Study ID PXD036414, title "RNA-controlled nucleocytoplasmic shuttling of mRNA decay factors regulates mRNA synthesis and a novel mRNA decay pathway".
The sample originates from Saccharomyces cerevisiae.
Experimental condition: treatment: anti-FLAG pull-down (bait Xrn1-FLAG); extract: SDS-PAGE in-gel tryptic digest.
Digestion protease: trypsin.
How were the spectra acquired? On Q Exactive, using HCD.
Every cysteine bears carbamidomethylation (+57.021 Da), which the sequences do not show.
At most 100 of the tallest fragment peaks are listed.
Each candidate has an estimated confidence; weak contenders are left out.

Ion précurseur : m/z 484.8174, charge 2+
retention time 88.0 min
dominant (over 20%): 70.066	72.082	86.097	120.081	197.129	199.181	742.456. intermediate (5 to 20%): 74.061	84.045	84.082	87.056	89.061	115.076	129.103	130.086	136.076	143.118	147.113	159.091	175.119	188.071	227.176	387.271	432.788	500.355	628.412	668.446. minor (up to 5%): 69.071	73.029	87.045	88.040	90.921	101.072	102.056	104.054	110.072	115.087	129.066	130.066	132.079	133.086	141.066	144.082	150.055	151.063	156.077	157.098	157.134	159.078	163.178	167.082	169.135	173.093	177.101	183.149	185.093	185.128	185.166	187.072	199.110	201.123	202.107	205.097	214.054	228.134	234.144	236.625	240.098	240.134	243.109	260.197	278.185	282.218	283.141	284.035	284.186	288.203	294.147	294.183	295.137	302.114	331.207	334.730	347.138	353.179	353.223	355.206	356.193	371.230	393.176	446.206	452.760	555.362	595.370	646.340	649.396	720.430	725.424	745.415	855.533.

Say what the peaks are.
y1 +R (175.119), y2 +L (288.203), y3 +V (387.271), y4 +L (500.355), y5 +Q (628.412), y6 +N (742.456), y7 +L (855.533), b2 +LL (227.176), y6-17 (725.424), a2 (199.181), internal LNQ (356.193), Imm-V (72.082), Imm-Q-17 (84.045), Imm-L/I (86.097), Imm-N (87.056), Imm-Q (101.072)

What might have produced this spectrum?
LLNQLVLR 99%

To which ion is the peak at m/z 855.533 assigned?
m/z 855.533 represents y7, namely the last 7 residues (LNQLVLR), charge 1+.

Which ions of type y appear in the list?
y1, y2, y3, y4, y5, y6 and y7.

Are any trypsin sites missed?
No missed cleavages.